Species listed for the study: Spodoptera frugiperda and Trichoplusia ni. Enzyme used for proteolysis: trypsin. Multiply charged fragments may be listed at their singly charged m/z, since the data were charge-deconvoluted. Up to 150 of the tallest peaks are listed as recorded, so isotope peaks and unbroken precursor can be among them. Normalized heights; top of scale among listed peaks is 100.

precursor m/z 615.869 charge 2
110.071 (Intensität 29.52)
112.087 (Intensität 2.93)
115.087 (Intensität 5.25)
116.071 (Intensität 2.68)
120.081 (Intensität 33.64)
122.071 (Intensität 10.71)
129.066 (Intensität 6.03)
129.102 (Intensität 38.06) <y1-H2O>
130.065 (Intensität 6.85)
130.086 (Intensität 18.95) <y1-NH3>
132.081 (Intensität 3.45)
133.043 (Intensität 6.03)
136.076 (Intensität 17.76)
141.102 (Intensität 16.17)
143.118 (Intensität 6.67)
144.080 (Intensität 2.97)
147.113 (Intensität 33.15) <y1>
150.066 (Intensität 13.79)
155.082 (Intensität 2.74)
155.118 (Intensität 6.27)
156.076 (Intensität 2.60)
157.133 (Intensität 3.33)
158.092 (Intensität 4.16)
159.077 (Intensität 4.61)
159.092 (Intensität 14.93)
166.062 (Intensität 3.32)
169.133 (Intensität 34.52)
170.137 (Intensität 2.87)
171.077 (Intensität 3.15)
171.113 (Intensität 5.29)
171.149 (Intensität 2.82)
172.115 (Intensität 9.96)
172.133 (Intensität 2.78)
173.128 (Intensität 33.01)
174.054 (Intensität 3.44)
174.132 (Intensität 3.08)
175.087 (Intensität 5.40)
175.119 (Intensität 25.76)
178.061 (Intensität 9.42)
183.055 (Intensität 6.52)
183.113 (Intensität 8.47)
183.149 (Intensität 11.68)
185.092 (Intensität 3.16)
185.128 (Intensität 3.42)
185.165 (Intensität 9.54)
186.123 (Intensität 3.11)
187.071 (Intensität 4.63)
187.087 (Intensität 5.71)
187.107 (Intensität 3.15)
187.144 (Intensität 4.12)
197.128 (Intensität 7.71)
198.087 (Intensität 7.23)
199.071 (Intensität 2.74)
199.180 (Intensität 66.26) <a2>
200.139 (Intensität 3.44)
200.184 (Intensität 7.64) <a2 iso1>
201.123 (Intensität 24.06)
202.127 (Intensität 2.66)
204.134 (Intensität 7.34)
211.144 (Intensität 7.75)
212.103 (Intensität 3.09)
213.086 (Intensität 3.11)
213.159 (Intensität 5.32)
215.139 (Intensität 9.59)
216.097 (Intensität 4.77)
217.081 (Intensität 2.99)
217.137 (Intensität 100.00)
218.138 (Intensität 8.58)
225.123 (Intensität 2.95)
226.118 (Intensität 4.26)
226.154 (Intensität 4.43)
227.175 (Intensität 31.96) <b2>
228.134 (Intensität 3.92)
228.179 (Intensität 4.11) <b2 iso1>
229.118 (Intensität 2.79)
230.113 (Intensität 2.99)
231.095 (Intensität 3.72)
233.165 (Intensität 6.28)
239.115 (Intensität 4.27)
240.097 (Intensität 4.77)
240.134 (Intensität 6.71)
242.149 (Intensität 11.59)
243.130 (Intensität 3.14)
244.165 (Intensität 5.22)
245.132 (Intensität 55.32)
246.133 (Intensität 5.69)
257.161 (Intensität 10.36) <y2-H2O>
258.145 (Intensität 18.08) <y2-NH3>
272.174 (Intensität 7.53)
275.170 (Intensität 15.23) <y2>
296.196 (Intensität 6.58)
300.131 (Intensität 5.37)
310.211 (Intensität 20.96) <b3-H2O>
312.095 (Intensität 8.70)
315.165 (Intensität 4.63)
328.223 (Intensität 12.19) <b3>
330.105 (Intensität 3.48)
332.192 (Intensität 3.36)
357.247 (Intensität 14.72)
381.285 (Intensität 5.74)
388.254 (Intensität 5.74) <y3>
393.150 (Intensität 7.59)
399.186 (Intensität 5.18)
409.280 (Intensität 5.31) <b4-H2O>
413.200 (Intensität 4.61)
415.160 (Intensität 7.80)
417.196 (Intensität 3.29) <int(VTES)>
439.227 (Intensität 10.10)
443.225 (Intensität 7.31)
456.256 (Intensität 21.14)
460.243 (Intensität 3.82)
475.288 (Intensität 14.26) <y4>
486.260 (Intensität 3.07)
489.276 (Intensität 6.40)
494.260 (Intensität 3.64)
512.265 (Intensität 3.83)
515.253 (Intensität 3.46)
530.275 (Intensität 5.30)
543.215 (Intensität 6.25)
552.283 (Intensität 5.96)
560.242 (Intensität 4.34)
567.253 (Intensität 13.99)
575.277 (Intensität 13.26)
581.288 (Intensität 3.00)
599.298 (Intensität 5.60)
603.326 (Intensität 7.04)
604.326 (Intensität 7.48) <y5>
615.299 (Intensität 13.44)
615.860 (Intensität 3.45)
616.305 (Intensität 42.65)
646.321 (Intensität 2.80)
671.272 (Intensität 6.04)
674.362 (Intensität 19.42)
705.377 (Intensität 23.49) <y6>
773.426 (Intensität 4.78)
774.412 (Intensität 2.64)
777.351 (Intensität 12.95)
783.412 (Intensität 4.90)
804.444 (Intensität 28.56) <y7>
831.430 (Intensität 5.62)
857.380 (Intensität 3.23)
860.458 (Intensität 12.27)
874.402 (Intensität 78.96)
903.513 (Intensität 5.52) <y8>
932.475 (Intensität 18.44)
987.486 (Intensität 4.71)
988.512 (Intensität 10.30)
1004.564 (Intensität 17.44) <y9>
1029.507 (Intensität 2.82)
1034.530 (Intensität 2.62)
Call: LLTVVTESIQK
Probability: 0.99
Other possibilities: n/a
Modifications: none
Elemental formula: C55H99N13O18
Neutral mass: 1229.723 Da
Stretches of unproven order: none